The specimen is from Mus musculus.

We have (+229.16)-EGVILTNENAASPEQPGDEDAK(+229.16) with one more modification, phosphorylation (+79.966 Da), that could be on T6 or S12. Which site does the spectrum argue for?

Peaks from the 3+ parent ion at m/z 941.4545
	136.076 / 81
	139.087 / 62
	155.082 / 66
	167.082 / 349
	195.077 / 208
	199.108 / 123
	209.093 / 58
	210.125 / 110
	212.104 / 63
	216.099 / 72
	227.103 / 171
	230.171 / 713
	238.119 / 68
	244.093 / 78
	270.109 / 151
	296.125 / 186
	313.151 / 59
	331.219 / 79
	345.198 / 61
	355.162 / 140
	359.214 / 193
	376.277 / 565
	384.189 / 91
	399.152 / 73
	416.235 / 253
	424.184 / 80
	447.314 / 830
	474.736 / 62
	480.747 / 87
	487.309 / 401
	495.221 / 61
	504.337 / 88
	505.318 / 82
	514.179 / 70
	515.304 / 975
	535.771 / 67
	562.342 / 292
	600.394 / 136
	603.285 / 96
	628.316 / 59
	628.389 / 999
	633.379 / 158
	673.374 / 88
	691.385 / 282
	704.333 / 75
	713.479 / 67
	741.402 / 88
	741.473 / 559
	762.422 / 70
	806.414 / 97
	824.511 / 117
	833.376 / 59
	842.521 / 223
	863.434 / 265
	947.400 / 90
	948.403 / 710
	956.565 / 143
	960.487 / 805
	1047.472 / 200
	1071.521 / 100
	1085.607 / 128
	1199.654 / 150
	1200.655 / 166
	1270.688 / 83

The site of modification is S12; the peptide is (+229.16)-EGVILTNENAAS(+79.97)PEQPGDEDAK(+229.16). The ions b6 at 842.521, b7 at 956.565 and b9 at 1199.654 fit S12 and not T6.

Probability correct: 0.99
Fragment assignments: 376.277 (y1); 447.314 (y2); 562.342 (y3); 691.385 (y4); 806.414 (y5); 863.434 (y6); 960.487 (y7); 480.747 (y7(2+)); 359.214 (b1); 416.235 (b2); 515.304 (b3); 628.389 (b4); 741.473 (b5); 842.521 (b6); 956.565 (b7); 1085.607 (b8); 1199.654 (b9); 1270.688 (b10); 673.374 (y4-H2O); 1071.521 (y8-NH3); 535.771 (y8-H2O(2+)); 824.511 (b6-H2O); 331.219 (a1); 487.309 (a3); 600.394 (a4); 713.479 (a5); 155.082 (int(PG)); 199.108 (int(PE-CO)); 209.093 (int(PE-H2O)); 216.099 (int(TN)); 227.103 (int(PE)); 244.093 (int(NE)); 270.109 (int(PGD)); 355.162 (int(PEQ)); 399.152 (int(PGDE)); 514.179 (int(PGDED)); 230.171 (tag ion); 1200.655 (b9 13C)